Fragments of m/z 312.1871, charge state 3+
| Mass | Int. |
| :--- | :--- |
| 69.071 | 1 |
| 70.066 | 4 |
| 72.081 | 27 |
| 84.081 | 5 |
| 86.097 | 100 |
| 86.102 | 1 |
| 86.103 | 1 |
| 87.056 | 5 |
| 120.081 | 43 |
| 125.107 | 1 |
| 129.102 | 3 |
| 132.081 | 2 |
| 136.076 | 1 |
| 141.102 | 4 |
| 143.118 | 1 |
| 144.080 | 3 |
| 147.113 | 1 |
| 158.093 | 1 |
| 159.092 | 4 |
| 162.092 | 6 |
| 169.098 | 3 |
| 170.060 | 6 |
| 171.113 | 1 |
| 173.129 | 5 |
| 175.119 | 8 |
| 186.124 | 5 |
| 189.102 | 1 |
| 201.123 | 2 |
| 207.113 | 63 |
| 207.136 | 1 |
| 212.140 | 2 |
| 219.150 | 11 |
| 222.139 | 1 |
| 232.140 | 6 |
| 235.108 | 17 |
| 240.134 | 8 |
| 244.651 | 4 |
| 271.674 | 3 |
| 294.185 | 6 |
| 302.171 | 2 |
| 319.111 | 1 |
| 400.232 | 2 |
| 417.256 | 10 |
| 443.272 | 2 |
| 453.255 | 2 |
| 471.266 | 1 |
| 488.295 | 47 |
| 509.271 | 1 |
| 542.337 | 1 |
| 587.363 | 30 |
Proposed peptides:
1. LSFVAK(cam)GR | 90%
Molecular formula: C42H71N13O11 | Monoisotopic mass: 933.5396 Da | Intensity explained: 80% | Cleavages seen: 6 of 7 | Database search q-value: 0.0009 | Neutral mass: 933.539 Da
Fragment matches: 86.097 imm L/I, 207.113 SF-CO internal, 488.295 y4, 120.081 imm F, 587.363 y5, 72.081 imm V, 235.108 SF internal, 417.256 y3, 175.119 y1, 294.185 y5^2, 232.140 y2, 173.129 a2, 244.651 y4^2, 201.123 b2, 400.232 y3-NH3, 471.266 y4-NH3, 143.118 VA-CO internal, 171.113 VA internal, 158.093 y1-NH3

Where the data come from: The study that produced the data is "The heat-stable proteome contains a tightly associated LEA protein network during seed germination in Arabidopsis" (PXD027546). Sampled organism(s): Arabidopsis thaliana. Recorded for this sample: strain: Col-0; genotype: wild type; extract: heat-stable protein fraction. The proteins underwent trypsin digestion. MS instrument: Q Exactive HF | fragmentation: HCD.